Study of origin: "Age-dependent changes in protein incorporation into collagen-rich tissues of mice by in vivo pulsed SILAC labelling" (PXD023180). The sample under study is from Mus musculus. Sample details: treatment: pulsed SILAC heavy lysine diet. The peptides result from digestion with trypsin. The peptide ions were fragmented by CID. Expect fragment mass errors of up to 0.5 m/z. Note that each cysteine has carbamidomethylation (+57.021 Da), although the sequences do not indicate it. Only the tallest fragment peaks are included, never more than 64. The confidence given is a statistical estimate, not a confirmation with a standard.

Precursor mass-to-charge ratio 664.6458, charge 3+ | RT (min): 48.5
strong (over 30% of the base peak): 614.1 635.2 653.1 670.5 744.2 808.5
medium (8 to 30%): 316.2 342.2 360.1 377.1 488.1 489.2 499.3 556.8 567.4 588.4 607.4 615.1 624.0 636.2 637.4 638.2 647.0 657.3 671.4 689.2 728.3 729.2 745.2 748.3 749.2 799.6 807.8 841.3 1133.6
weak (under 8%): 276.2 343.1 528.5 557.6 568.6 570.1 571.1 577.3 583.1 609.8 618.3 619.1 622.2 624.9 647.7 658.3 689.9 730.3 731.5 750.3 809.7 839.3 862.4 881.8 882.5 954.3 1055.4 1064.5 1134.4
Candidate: ETM[Oxidation]QFLNDRLASYMEK
Probability correct: 99%
Other candidates: n/a
Formula: C85H134N22O29S2; Monoisotopic mass: 1990.9128 Da; Mass error: +1.4 ppm; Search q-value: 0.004; Order not shown by the fragments: E1-M3, Y13-M14, E15-K16
Identified fragments:
276.2 y2
360.1 b3-H2O
488.1 b4-H2O
489.2 b4-H2O isotope
499.3 y8 2+
556.8 y9 2+
567.4 b9-H2O 2+
570.1 y4
614.1 y10 2+
624.0 b10-H2O 2+
635.2 b5-H2O
653.1 b5
657.3 y5
658.3 y5 isotope
670.5 y11 2+
728.3 y6
729.2 y6 isotope
744.2 y12 2+
748.3 b6-H2O
749.2 b6-H2O isotope
807.8 y13 2+
841.3 y7
862.4 b7-H2O